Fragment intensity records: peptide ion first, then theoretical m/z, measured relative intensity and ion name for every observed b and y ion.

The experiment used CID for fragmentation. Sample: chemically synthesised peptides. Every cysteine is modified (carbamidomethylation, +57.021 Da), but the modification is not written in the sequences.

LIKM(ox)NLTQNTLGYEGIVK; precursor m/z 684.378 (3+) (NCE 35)
227.175 [30] = b2
246.181 [22] = y2
354.700 [2] = y6 2+
355.270 [8] = b3
359.265 [6] = y3
365.220 [6] = b6 2+
383.211 [2] = y7 2+
415.744 [18] = b7 2+
416.287 [56] = y4
439.753 [24] = y8 2+
479.773 [99] = b8 2+
490.277 [11] = y9 2+
502.306 [12] = b4
536.795 [144] = b9 2+
545.329 [62] = y5
547.298 [22] = y10 2+
587.318 [361] = b10 2+
611.327 [93] = y11 2+
616.349 [52] = b5
643.860 [483] = b11 2+
661.851 [157] = y12 2+
708.393 [147] = y6
718.393 [16] = y13 2+
729.433 [135] = b6
753.903 [21] = b13 2+
765.414 [999] = y7
818.424 [35] = b14 2+
830.480 [89] = b7
846.935 [26] = b15 2+
848.932 [43] = y15 2+
878.498 [434] = y8
912.980 [470] = y16 2+
953.011 [69] = b17 2+
958.539 [58] = b8
979.546 [98] = y9
1072.582 [17] = b9
1093.589 [107] = y10
1173.630 [21] = b10
1221.647 [32] = y11
1286.714 [1] = b11
1322.695 [6] = y12
1506.798 [1] = b13
1692.863 [1] = b15

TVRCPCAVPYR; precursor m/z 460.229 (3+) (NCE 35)
175.119 [9] = y1
179.116 [1] = b3 2+
201.123 [81] = b2
218.121 [73] = y3 2+
259.131 [4] = b4 2+
267.655 [40] = y4 2+
303.174 [3] = y5 2+
307.658 [12] = b5 2+
338.182 [23] = y2
357.224 [14] = b3
387.673 [180] = b6 2+
423.191 [373] = b7 2+
431.716 [59] = y7 2+
435.235 [945] = y3
472.726 [361] = b8 2+
511.731 [13] = y8 2+
517.255 [27] = b4
521.252 [6] = b9 2+
534.303 [197] = y4
589.781 [999] = y9 2+
602.784 [5] = b10 2+
605.341 [175] = y5
614.308 [2] = b5
639.316 [30] = y10 2+
765.371 [11] = y6
774.339 [19] = b6
845.376 [79] = b7
862.424 [2] = y7
944.444 [26] = b8

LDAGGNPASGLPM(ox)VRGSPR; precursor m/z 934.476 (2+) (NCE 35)
272.172 [3] = y2
300.155 [1] = b3
359.204 [2] = y3
414.198 [3] = b5
416.225 [19] = y4
528.241 [5] = b6
543.298 [3] = y10 2+
572.326 [2] = y5
622.332 [1] = y12 2+
625.294 [3] = b7
670.859 [24] = y13 2+
671.395 [24] = y6
696.331 [7] = b8
726.867 [1] = b15 2+
727.880 [8] = y14 2+
783.363 [4] = b9
784.902 [2] = y16 2+
818.430 [1] = y7
820.420 [999] = y17 2+
840.385 [5] = b10
847.420 [3] = b18 2+
877.934 [7] = y18 2+
915.483 [14] = y8
953.469 [12] = b11
1028.567 [1] = y9
1050.521 [2] = b12
1085.588 [3] = y10
1172.620 [5] = y11
1197.557 [1] = b13
1243.658 [1] = y12
1296.625 [2] = b14
1340.710 [3] = y13
1452.726 [7] = b15
1454.753 [2] = y14
1509.748 [4] = b16
1568.796 [1] = y16
1596.780 [4] = b17
1639.833 [1] = y17
1693.833 [3] = b18

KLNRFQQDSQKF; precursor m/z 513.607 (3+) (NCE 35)
166.086 [65] = y1
242.186 [10] = b2
255.140 [1] = y4 2+
256.669 [7] = b4 2+
294.181 [88] = y2
312.653 [2] = y5 2+
330.203 [8] = b5 2+
356.229 [6] = b3
394.232 [20] = b6 2+
422.240 [9] = y3
458.262 [24] = b7 2+
509.272 [7] = y4
512.330 [1] = b4
515.775 [22] = b8 2+
559.291 [140] = b9 2+
592.296 [23] = y9 2+
623.320 [373] = b10 2+
624.299 [301] = y5
649.318 [430] = y10 2+
659.399 [22] = b5
687.368 [330] = b11 2+
705.860 [999] = y11 2+
752.357 [22] = y6
787.457 [31] = b6
880.416 [3] = y7
915.516 [10] = b7
1027.484 [6] = y8
1030.543 [18] = b8
1117.575 [27] = b9
1245.633 [5] = b10

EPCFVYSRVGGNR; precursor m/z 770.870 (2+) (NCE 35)
227.103 [2] = b2
289.162 [3] = y2
346.183 [3] = y3
373.207 [7] = y7 2+
387.133 [6] = b3
403.205 [14] = y4
502.273 [35] = y5
504.273 [9] = y9 2+
520.237 [1] = b8 2+
534.202 [5] = b4
577.807 [22] = y10 2+
598.282 [9] = b10 2+
633.270 [8] = b5
657.822 [45] = y11 2+
658.374 [29] = y6
683.814 [13] = b12 2+
706.349 [999] = y12 2+
745.406 [7] = y7
908.470 [4] = y8
1007.538 [7] = y9
1039.467 [11] = b8
1138.535 [15] = b9
1154.607 [3] = y10
1195.556 [6] = b10
1252.578 [3] = b11
1314.637 [1] = y11
1366.621 [14] = b12
1411.690 [2] = y12

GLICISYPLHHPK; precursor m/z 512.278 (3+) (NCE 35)
147.113 [1] = y1
171.113 [31] = b2
191.116 [1] = y3 2+
244.166 [6] = y2
259.645 [2] = y4 2+
284.197 [30] = b3
316.187 [1] = y5 2+
364.714 [32] = y6 2+
381.224 [6] = y3
444.228 [25] = b4
446.245 [220] = y7 2+
489.761 [104] = y8 2+
518.283 [3] = y4
546.303 [105] = y9 2+
557.312 [26] = b5
577.805 [2] = b10 2+
626.319 [649] = y10 2+
631.367 [4] = y5
644.344 [60] = b6
646.334 [13] = b11 2+
682.861 [999] = y11 2+
694.861 [4] = b12 2+
728.420 [13] = y6
807.407 [8] = b7
891.484 [2] = y7
904.460 [1] = b8
978.516 [2] = y8
1017.544 [1] = b9
1091.600 [1] = y9

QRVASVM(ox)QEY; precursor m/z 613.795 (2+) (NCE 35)
182.081 [67] = y1
285.167 [115] = b2
311.124 [70] = y2
321.190 [186] = b6 2+
384.235 [81] = b3
439.182 [183] = y3
455.272 [431] = b4
458.737 [184] = b8 2+
523.258 [999] = b9 2+
542.305 [240] = b5
586.218 [704] = y4
641.373 [545] = b6
685.286 [56] = y5
772.318 [274] = y6
788.408 [530] = b7
843.355 [82] = y7
916.467 [247] = b8
942.424 [98] = y8
1045.510 [43] = b9
1098.525 [8] = y9

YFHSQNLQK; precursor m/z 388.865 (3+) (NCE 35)
138.089 [3] = y2 2+
147.113 [100] = y1
194.631 [14] = y3 2+
224.603 [30] = b3 2+
251.653 [17] = y4 2+
268.119 [29] = b4 2+
275.171 [86] = y2
311.139 [33] = b2
315.682 [9] = y5 2+
332.148 [80] = b5 2+
359.198 [73] = y6 2+
388.255 [3] = y3
389.169 [1] = b6 2+
427.728 [259] = y7 2+
445.711 [55] = b7 2+
448.198 [72] = b3
501.262 [999] = y8 2+
502.298 [362] = y4
509.741 [53] = b8 2+
535.230 [42] = b4
630.357 [16] = y5
663.289 [34] = b5
717.389 [64] = y6
777.331 [40] = b6
854.448 [1] = y7
890.416 [25] = b7